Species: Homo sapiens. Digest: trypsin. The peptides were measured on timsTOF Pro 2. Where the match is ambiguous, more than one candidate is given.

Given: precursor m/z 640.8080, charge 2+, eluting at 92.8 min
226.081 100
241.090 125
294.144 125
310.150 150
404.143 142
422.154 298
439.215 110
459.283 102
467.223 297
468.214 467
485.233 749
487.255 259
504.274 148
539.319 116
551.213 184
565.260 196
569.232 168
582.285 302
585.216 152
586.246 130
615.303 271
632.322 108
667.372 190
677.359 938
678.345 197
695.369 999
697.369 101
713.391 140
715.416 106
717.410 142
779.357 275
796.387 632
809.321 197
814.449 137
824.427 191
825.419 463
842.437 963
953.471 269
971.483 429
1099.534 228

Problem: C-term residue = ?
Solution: It is tyrosine (Y).

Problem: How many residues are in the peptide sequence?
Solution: 10 amino acid residues.

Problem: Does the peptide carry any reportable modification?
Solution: None.

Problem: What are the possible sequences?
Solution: QNLEPLFEQY (0.99)

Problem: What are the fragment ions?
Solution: 586.246: y4 | 796.387: y6 | 485.233: b4 | 582.285: b5 | 695.369: b6 | 842.437: b7 | 971.483: b8 | 1099.534: b9 | 422.154: y3-17 | 779.357: y6-17 | 226.081: b2-17 | 467.223: b4-18 | 565.260: b5-17 | 677.359: b6-18 | 678.345: b6-17 | 824.427: b7-18 | 953.471: b8-18 | 667.372: a6 | 487.255: internal EPLF

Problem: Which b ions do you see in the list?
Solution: b4, b5, b6, b7, b8 and b9.

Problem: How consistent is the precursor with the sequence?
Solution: Calculated m/z 640.8115 implies an error of -5.5 ppm.

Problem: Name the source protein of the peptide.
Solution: Keratin, type II cytoskeletal 5 (KRT5, P13647), residues 213 to 222; number of other genes with the same peptide: 3.